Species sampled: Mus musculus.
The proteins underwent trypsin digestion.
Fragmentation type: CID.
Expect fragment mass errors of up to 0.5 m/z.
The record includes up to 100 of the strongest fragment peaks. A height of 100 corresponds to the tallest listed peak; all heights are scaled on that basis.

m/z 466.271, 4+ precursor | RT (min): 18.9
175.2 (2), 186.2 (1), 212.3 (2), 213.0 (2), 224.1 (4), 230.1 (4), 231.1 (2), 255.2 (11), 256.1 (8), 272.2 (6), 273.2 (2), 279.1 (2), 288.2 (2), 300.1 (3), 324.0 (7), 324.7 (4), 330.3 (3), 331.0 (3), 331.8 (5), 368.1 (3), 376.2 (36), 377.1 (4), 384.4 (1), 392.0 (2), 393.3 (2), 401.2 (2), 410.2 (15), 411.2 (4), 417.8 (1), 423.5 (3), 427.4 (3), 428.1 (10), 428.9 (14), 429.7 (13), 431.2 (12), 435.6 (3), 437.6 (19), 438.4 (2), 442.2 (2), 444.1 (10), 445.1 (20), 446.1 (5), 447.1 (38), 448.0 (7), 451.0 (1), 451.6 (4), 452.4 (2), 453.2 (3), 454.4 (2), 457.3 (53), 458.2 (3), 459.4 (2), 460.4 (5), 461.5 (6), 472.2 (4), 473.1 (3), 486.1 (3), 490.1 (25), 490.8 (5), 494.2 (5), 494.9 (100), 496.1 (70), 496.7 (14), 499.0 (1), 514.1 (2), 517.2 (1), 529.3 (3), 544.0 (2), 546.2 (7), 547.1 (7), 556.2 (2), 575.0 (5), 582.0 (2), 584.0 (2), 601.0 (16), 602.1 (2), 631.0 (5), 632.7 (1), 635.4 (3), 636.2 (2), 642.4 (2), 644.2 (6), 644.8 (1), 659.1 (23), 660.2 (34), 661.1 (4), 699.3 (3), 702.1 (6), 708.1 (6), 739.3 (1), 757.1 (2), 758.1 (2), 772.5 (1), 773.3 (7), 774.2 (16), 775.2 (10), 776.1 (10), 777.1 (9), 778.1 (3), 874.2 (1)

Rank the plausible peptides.
1) [+229.1629]-QGESK[+229.1629]PDSQAK[+229.1629] (confidence 0.99)

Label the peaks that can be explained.
376.2 y1
447.1 y2
437.6 y6(2+)
660.2 y8(2+)
494.9 b5(2+)
601.0 b7(2+)
377.1 y1 isotope
448.0 y2 isotope